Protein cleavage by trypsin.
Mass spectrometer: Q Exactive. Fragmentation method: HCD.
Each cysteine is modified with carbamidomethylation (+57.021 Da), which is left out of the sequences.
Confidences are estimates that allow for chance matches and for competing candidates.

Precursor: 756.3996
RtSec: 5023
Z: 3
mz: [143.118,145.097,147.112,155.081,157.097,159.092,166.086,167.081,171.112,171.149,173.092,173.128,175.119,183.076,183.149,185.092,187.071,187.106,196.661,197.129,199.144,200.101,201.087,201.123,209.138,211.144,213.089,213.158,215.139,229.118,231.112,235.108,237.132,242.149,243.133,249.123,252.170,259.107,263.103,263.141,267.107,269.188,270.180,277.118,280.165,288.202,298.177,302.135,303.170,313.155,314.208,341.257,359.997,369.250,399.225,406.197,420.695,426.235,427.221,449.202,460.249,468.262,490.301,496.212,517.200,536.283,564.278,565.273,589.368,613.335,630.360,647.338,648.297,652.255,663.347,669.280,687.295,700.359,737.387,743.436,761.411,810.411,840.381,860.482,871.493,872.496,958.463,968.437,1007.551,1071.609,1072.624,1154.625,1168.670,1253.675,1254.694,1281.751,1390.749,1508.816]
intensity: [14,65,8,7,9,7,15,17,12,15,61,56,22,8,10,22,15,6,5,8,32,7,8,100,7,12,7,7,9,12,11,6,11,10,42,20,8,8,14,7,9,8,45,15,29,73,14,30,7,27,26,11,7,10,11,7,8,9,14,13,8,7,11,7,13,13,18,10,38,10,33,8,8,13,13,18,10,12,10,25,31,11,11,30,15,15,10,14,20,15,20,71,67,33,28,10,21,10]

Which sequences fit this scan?
QAEGETALGELPSLQLGLGDLR, very strong

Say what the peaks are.
y2	288.20
y11	1168.67
y6	630.36
y7	743.44
y1	175.12
b7-H2O	669.28
y8 iso1	872.50
y10	1071.61
y8	871.49
b10-H2O	968.44
b9-NH3	840.38
y6-NH3	613.34
b7	687.30
y12	1281.75
b2-NH3	183.08
y4	460.25
b2	200.10